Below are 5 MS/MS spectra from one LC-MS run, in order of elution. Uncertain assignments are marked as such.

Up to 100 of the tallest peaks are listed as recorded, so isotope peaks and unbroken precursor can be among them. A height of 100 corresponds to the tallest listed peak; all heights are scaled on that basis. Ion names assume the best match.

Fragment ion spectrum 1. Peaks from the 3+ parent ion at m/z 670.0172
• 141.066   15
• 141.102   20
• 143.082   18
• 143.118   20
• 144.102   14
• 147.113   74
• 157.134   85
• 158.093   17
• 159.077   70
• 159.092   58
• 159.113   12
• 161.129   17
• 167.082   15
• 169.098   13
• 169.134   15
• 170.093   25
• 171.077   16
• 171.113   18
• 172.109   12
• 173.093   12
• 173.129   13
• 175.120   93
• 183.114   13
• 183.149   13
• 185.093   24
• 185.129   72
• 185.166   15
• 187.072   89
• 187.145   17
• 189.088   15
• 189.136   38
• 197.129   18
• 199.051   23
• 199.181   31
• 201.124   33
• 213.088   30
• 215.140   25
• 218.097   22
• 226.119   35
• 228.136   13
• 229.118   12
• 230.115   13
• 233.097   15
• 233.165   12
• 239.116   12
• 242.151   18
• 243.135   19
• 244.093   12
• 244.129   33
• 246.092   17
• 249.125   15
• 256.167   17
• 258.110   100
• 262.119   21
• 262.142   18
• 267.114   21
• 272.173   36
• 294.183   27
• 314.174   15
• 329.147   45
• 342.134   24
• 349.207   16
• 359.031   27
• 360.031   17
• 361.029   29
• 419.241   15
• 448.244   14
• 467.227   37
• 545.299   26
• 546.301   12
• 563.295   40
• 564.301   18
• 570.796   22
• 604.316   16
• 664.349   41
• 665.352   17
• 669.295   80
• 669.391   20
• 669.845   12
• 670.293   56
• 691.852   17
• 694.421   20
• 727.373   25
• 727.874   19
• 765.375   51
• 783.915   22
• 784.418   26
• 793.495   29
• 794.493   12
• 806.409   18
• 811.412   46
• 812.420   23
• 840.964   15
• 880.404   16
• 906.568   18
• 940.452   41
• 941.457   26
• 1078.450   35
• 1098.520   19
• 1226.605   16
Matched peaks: 147.113 y1, 262.142 y2, 448.244 y4, 1098.520 y10, 1226.605 y11, 691.852 y13 2+, 727.373 y14 2+, 783.915 y15 2+, 187.072 b2, 258.110 b3, 329.147 b4, 244.129 y2-H2O, 159.077 a2, 230.115 a3, 664.349 p-NH3 3+, 228.136 int. AGV, 242.151 int. LAG, 256.167 int. AAI, 727.874 y14 2+ 13C, 784.418 y15 2+ 13C
Top candidate: DAAAILAGVKESHD(-18.01)SISVDK, likely; else DAAAILAGVKES(-18.01)HDSISVDK, long shot; else DAAAILAGVKESHDS(-18.01)ISVDK, long shot
Same sequence; the site is what is uncertain.

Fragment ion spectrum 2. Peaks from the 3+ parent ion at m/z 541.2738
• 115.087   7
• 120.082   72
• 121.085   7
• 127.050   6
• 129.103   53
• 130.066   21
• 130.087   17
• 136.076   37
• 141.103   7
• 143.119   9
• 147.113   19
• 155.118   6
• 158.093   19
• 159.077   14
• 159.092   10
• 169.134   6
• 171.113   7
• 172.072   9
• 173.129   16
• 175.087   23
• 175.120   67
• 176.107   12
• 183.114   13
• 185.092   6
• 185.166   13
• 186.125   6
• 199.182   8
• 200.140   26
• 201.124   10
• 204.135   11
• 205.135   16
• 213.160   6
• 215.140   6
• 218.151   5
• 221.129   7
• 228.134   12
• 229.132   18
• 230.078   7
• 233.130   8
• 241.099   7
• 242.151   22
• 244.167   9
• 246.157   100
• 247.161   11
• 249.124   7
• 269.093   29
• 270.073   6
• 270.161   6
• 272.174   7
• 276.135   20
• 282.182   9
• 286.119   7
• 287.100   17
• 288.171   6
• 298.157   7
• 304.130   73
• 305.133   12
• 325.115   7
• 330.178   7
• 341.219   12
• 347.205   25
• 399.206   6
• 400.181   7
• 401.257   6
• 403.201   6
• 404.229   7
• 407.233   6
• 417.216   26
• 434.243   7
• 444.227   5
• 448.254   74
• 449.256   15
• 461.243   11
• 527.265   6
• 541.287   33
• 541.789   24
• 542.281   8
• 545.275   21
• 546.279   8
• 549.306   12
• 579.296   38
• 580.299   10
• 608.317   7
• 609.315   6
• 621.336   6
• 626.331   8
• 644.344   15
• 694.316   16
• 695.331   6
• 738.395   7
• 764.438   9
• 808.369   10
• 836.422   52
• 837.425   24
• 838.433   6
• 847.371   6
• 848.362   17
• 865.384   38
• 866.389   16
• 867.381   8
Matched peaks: 175.120 y1, 246.157 y2, 347.205 y3, 448.254 y4, 579.296 y5, 694.316 y6, 808.369 y7, 865.384 y8, 304.130 b2, 417.216 b3, 545.275 b4, 644.344 b5, 158.093 y1-NH3, 229.132 y2-NH3, 330.178 y3-NH3, 847.371 y8-H2O, 848.362 y8-NH3, 286.119 b2-H2O, 399.206 b3-H2O, 527.265 b4-H2O, 626.331 b5-H2O, 276.135 a2, 143.119 int. IG-CO, 171.113 int. IG, 172.072 int. GN, 185.166 int. VI-CO, 200.140 int. QV-CO, 213.160 int. VI, 228.134 int. QV, 230.078 int. ND, 242.151 int. IQ, 287.100 int. GND, 341.219 int. IQV, 444.227 int. W(+15.99)IQ, 159.092 imm W, 247.161 y2 13C, 305.133 b2 13C, 449.256 y4 13C, 546.279 b4 13C, 580.299 y5 13C, 866.389 y8 13C
Top candidate: TW(+15.99)IQVIGNDMTTAR, likely

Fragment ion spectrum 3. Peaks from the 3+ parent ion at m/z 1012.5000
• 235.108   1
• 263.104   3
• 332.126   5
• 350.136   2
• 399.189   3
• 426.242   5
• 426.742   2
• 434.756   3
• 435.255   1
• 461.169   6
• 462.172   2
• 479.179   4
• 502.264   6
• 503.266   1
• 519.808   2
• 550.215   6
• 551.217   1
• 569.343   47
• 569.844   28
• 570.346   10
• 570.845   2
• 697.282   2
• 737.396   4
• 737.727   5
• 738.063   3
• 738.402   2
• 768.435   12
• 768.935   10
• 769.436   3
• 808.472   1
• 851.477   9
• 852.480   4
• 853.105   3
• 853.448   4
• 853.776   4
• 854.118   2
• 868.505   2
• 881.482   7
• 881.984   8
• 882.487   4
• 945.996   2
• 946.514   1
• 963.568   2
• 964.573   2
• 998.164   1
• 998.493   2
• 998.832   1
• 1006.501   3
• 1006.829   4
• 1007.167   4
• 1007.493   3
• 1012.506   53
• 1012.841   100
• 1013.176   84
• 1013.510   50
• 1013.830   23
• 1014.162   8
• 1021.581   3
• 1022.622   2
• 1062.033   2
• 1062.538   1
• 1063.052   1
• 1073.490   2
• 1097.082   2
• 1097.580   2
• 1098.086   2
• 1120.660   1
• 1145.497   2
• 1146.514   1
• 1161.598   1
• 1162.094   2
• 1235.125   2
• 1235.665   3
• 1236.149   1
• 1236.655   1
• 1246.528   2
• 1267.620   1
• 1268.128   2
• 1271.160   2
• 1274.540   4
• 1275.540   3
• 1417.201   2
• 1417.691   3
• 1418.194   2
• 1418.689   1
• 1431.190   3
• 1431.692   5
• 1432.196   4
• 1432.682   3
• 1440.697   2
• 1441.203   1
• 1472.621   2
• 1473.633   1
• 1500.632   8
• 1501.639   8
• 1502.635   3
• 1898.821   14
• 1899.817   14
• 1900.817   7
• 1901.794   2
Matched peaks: 502.264 y4, 868.505 y7, 434.756 y7 2+, 519.808 y9 2+, 569.343 y10 2+, 768.435 y14 2+, 881.482 y16 2+, 945.996 y17 2+, 263.104 b2, 350.136 b3, 479.179 b4, 550.215 b5, 697.282 b6, 1145.497 b9, 1274.540 b10, 1500.632 b12, 1898.821 b16, 1267.620 b22 2+, 1431.190 b25 2+, 851.477 y7-NH3, 426.242 y7-NH3 2+, 963.568 y8-H2O, 1021.581 y9-NH3, 1120.660 y10-NH3, 1097.082 y19-NH3 2+, 1161.598 y20-NH3 2+, 1235.125 y21-NH3 2+, 332.126 b3-H2O, 461.169 b4-H2O, 235.108 a2, 1006.501 p-H2O 3+, 1012.506 p 3+, 399.189 int. PSVD, 426.742 y7-NH3 2+ 13C, 435.255 y7 2+ 13C, 462.172 b4-H2O 13C, 503.266 y4 13C, 551.217 b5 13C, 569.844 y10 2+ 13C, 570.346 y10 2+ 13C2, 570.845 y10 2+ 13C3, 768.935 y14 2+ 13C, 769.436 y14 2+ 13C2, 852.480 y7-NH3 13C, 881.984 y16 2+ 13C, 882.487 y16 2+ 13C2, 964.573 y8-H2O 13C, 1006.829 p-H2O 3+ 13C, 1007.167 p-H2O 3+ 13C2, 1007.493 p-H2O 3+ 13C3, 1012.841 p 3+ 13C, 1013.176 p 3+ 13C2, 1013.510 p 3+ 13C3, 1097.580 y19-NH3 2+ 13C, 1098.086 y19-NH3 2+ 13C2, 1162.094 y20-NH3 2+ 13C, 1268.128 b22 2+ 13C, 1275.540 b10 13C, 1431.692 b25 2+ 13C, 1432.196 b25 2+ 13C2, 1501.639 b12 13C, 1502.635 b12 13C2, 1899.817 b16 13C, 1900.817 b16 13C2
Top candidate: (+27.99)-SFSEAFEYREPEPSVDVGLPLRPTER, likely; else S(+27.99)FSEAFEYREPEPSVDVGLPLRPTER, long shot
Same sequence; the site is what is uncertain.
Species: Kuenenia stuttgartiensis

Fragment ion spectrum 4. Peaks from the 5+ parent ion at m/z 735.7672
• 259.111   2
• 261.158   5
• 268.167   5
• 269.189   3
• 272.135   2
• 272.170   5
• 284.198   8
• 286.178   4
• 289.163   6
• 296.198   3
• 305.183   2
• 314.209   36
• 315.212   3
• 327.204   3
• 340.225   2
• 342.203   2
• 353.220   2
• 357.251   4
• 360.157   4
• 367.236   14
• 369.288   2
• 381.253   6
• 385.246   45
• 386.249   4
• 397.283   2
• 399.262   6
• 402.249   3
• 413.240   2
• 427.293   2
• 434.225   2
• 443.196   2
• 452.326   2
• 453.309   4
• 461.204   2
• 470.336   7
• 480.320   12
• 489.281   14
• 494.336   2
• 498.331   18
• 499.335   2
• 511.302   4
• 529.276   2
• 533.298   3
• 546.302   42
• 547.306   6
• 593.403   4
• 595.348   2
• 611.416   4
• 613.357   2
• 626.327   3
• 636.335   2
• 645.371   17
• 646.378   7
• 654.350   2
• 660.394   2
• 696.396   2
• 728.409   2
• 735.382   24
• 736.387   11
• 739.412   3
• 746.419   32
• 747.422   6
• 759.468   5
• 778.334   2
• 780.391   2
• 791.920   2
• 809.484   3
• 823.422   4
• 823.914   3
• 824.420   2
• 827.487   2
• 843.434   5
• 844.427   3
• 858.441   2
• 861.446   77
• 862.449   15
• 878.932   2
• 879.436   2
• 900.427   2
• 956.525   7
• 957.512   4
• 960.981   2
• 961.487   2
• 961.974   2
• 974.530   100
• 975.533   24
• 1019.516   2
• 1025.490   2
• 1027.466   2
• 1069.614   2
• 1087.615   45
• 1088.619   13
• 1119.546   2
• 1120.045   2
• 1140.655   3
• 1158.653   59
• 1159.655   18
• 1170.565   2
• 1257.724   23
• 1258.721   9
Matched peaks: 261.158 y2, 511.302 y4, 626.327 y5, 739.412 y6, 823.422 y14 2+, 960.981 y16 2+, 1025.490 y17 2+, 1119.546 y19 2+, 780.391 y20 3+, 878.932 y15-NH3 2+, 654.350 b7-H2O, 858.441 b9-H2O, 957.512 b10-H2O, 879.436 y15-NH3 2+ 13C, 961.487 y16 2+ 13C, 1120.045 y19 2+ 13C
Top candidate: GTTEGLIFGVPDFTSTEFQSSM(+15.99)TDKQIIDHINK isolated at M+2, very likely
Bonds covered: 9 of 32 | Species: Kuenenia stuttgartiensis

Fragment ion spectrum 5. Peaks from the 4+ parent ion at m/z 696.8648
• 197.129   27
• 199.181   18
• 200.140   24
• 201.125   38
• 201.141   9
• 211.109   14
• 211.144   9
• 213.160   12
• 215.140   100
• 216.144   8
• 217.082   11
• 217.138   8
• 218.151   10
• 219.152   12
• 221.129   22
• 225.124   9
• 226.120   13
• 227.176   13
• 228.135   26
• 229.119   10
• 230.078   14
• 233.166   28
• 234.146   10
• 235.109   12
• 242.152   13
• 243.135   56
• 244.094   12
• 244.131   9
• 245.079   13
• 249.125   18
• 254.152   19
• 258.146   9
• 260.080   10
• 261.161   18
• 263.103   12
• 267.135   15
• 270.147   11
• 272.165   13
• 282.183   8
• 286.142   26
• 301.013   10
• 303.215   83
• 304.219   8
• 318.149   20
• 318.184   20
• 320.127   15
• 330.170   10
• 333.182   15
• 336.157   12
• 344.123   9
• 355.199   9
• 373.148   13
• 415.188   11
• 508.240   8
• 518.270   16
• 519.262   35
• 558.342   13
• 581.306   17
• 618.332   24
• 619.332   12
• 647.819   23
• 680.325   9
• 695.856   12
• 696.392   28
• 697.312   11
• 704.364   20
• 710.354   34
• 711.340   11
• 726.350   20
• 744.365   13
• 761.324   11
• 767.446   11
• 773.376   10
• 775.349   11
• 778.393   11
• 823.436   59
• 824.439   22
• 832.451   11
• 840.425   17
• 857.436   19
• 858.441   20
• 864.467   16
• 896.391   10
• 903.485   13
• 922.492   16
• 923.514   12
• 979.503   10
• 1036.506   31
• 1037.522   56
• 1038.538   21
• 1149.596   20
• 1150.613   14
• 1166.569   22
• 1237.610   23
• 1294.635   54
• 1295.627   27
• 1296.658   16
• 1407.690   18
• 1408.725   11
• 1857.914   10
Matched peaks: 303.215 y2, 581.306 y4, 710.354 y5, 823.436 y6, 922.492 y7, 1037.522 y8, 519.262 y8 2+, 1166.569 y9, 1237.610 y10, 1294.635 y11, 647.819 y11 2+, 1407.690 y12, 704.364 y12 2+, 228.135 b2, 744.365 b7, 857.436 b8, 211.109 b2-NH3, 726.350 b7-H2O, 840.425 b8-NH3, 1296.658 b24-NH3 2+, 200.140 a2, 242.152 int. LGA, 318.184 int. FLG, 336.157 int. STF, 344.123 int. NND, 304.219 y2 13C, 824.439 y6 13C, 858.441 b8 13C, 1295.627 y11 13C
Top candidate: LNNDLSSLLASTFLGAEDVIEYDKR isolated at M+1, near certain
Bonds covered: 13 of 24 | Species: Kuenenia stuttgartiensis

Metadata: The study's record names Candidatus Kuenenia stuttgartensis and Candidatus Brocadia sapporoensis. Sample details: material: enrichment culture biomass. The proteins were cleaved with trypsin. MS/MS on Q Exactive, fragmentation by HCD.